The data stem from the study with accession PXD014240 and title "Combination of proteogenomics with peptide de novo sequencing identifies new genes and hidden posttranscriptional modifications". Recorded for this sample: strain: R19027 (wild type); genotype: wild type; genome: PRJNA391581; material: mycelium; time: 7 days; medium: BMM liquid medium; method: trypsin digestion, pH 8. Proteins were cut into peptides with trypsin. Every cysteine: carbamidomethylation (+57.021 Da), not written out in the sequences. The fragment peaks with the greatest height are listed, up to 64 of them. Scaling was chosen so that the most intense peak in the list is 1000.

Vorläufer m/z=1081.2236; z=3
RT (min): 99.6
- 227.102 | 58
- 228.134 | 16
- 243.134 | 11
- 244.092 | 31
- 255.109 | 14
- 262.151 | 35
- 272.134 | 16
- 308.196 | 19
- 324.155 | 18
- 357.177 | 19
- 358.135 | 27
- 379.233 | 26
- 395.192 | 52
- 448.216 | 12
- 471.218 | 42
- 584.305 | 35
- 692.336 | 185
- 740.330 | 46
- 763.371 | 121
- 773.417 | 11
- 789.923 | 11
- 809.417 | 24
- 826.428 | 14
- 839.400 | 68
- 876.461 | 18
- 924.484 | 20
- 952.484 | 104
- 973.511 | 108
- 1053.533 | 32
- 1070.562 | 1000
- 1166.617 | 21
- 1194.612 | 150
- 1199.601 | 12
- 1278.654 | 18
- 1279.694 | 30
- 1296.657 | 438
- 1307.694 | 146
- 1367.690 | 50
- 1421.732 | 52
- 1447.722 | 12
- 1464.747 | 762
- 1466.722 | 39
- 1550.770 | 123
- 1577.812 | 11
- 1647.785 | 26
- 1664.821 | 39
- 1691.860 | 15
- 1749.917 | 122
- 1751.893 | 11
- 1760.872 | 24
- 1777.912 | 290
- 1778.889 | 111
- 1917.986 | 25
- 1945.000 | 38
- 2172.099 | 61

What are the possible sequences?
1. DRPNAGEVIEILNENLPAPEPPIAPFGESR (prob. 99%)

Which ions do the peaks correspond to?
1070.562 y10; 1464.747 y14; 1296.657 y12; 1777.912 b16; 692.336 y6; 1194.612 b11; 1307.694 b12; 1550.770 b14; 1749.917 a16; 763.371 y7; 973.511 y9; 952.484 b9; 839.400 b8; 2172.099 b20; 227.102 int. PE; 395.192 int. PAPE; 1421.732 b13; 1367.690 y13; 740.330 b7; 471.218 int. LNEN; 1664.821 b15; 262.151 y2; 1053.533 y10-NH3; 244.092 int. NE; 1279.694 a12; 358.135 int. NEN; 379.233 int. LPAP; 1647.785 b15-NH3; 1760.872 b16-NH3; 1166.617 a11; 924.484 a9; 308.196 int. PPI; 357.177 int. LNE; 1278.654 y12-H2O; 876.461 y8; 324.155 int. PEP; 228.134 int. LN; 272.134 b2; 1691.860 y16; 255.109 b2-NH3; 1199.601 y11; 448.216 y4; 1447.722 y14-NH3; 1577.812 y15; 243.134 int. IE

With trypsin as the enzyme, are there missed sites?
No.

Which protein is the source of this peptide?
DNA polymerase alpha subunit B (SMACR_03126, A0A8S8ZXY2), residues 169 to 198.

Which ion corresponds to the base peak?
The peak at m/z 1070.562 is assigned to y10, which represents the last 10 residues (PPIAPFGESR), charge 1+.

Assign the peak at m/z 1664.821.
m/z 1664.821 is identified as b15, representing the first 15 residues (DRPNAGEVIEILNEN), charge 1+.